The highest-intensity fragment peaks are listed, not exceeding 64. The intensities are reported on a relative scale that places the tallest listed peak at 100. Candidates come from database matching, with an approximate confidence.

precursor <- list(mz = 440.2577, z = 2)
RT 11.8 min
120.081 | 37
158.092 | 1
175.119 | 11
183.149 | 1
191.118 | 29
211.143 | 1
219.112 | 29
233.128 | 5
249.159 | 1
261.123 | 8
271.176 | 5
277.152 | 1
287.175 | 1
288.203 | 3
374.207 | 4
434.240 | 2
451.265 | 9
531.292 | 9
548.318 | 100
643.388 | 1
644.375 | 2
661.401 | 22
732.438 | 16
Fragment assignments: 120.081 (imm. F) | 158.092 (y1-NH3) | 175.119 (y1) | 183.149 (internal-LP-CO) | 191.118 (a2) | 211.143 (internal-LP) | 219.112 (b2) | 233.128 (internal-PY-CO) | 249.159 (internal-YI-CO) | 261.123 (internal-PY) | 271.176 (y2-NH3) | 277.152 (internal-YI) | 288.203 (y2) | 374.207 (internal-LPY) | 434.240 (y3-NH3) | 451.265 (y3) | 531.292 (y4-NH3) | 548.318 (y4) | 644.375 (y5-NH3) | 661.401 (y5) | 732.438 (y6)
Peptide call: FALPYIR (99%)
Modified residues: none | Formula: C44H66N10O9 | Precursor mass error: -0.7 ppm | Matched intensity: 99% | Bonds covered: 6 of 6 | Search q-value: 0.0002 | Neutral mass: 878.501 Da | Residues the ladder does not order: none

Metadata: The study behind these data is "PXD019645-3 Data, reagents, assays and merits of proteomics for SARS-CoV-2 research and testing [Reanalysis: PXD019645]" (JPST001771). The sample: material: cells. Proteins were digested with trypsin. Data were collected on Orbitrap Fusion Lumos.